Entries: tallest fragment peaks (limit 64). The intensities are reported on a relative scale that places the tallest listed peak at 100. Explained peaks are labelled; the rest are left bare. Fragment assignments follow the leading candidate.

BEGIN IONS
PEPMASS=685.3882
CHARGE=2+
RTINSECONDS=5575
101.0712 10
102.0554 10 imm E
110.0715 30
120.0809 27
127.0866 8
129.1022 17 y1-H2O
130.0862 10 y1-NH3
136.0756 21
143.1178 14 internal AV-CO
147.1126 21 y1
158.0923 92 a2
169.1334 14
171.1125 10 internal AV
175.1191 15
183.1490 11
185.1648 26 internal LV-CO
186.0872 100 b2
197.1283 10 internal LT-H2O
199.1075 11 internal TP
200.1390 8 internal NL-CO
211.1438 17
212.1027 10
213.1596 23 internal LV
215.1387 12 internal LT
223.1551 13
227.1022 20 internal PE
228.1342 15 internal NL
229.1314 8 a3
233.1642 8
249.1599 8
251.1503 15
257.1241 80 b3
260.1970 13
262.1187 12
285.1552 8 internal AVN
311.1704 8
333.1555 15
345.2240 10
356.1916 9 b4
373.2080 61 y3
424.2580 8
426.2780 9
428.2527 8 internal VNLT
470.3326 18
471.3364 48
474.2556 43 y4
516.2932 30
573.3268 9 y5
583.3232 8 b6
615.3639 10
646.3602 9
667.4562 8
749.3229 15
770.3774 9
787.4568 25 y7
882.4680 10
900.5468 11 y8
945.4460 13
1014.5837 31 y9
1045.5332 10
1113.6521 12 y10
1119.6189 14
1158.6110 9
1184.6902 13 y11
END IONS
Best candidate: [+57.0215]-GAAVNLTLVTPEK
ID confidence: moderate

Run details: The sample was taken from Mus musculus. The sample: genotype: wild type. The sample was digested using trypsin. Spectra from Q Exactive Plus, fragmentation method HCD.